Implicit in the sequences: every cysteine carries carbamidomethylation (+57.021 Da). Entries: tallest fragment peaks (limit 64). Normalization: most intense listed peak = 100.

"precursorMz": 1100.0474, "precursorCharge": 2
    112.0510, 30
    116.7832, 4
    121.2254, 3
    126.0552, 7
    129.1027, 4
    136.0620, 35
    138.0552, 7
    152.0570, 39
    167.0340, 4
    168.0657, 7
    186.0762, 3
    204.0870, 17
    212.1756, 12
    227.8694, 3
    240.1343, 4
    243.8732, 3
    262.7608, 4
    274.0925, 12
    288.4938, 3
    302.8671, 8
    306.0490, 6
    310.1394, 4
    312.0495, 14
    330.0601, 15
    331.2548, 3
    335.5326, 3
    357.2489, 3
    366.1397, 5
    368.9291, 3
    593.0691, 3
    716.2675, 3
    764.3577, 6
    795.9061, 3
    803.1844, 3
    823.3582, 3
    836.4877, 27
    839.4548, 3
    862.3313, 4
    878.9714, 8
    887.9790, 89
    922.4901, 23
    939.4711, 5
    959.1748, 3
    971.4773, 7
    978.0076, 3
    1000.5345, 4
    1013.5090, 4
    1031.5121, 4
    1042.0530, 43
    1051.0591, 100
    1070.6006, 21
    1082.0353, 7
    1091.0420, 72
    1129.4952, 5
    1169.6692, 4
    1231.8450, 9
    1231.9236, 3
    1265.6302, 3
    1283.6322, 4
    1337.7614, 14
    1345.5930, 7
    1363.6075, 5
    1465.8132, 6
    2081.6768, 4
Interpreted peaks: y1-18 = 129.1027; b2-18 = 240.1343; PPD internal = 310.1394; y3 = 357.2489; b6-18 = 716.2675; b7-98 = 764.3577; y8 = 836.4877; y16^2 = 839.4548; b7 = 862.3313; y17-18^2 = 878.9714; y17^2 = 887.9790; y18-98^2 = 922.4901; y18^2 = 971.4773; b19-98^2 = 978.0076; b10-98 = 1031.5121; precursor-98^2 = 1051.0591; y10 = 1070.6006; precursor-18^2 = 1091.0420; b10 = 1129.4952; y11 = 1169.6692; b12-98 = 1265.6302; y13 = 1337.7614; b12-18 = 1345.5930; b12 = 1363.6075; y14 = 1465.8132
Sequences that fit:
  EKS(+79.97)PPDQPAVPHPPPSTPIK (prob. 99%)
Modified residues: phosphorylation on S3 | Chemical formula: C96H152N25O32P | Calculated monoisotopic mass: 2198.0773 Da | Error: +1.3 ppm | Cleavages seen: 9 of 19 | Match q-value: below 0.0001 | Taxon: Homo sapiens | Observed mass: 2198.080 Da

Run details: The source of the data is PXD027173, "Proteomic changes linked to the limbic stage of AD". The specimen is from Homo sapiens. The sample: material: brain tissue, entorhinal cortex; clinical group: Alzheimer's disease (Braak stage III-IV); extract: Fe(III)-IMAC phosphopeptide enrichment. The protease used was trypsin. Fragmentation: HCD; instrument: Q Exactive HF.